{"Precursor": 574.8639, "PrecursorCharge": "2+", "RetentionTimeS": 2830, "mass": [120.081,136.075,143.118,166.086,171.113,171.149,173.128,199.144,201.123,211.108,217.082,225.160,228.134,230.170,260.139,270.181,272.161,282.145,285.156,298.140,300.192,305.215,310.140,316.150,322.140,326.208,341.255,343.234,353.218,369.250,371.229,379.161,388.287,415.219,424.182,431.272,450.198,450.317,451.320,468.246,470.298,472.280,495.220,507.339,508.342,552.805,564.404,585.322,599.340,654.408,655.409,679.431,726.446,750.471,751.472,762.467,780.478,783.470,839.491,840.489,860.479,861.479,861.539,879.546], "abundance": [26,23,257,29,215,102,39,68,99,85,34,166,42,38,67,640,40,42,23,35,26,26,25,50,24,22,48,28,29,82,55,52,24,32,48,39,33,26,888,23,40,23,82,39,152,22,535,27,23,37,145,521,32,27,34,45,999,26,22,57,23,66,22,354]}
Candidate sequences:
1. GLVVTDIK(+304.21) (99%)
Precursor mass error: -0.4 ppm | Explained intensity: 75% | Bonds covered: 6 of 7 | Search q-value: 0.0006 | Source protein: Chitinase domain-containing protein 1 (Chid1, Q922Q9) | Position in protein: 49-56 | Taxon: Mus musculus | Observed mass: 1147.713 Da | Order not fixed by the main ion series: G1-L2
Annotation: 143.118 [a2], 171.113 [b2], 171.149 [int. VV-CO], 173.128 [int. VT-CO], 199.144 [int. VV], 201.123 [int. VT], 217.082 [int. TD], 270.181 [b3], 298.140 [int. VTD-H2O], 300.192 [int. VVT], 305.215 [intact tag], 316.150 [int. VTD], 341.255 [a4], 369.250 [b4], 415.219 [int. VVTD], 431.272 [y5-H2O^2+], 451.320 [y1], 470.298 [b5], 564.404 [y2], 585.322 [b6], 679.431 [y3], 762.467 [y4-H2O], 780.478 [y4], 861.539 [y5-H2O], 879.546 [y5]

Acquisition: Biological source: Mus musculus. Sample details: extract: streptavidin-enriched biotinylated proteins; fraction: fraction 4. Proteins were proteolysed with trypsin. The spectra were recorded with HCD fragmentation.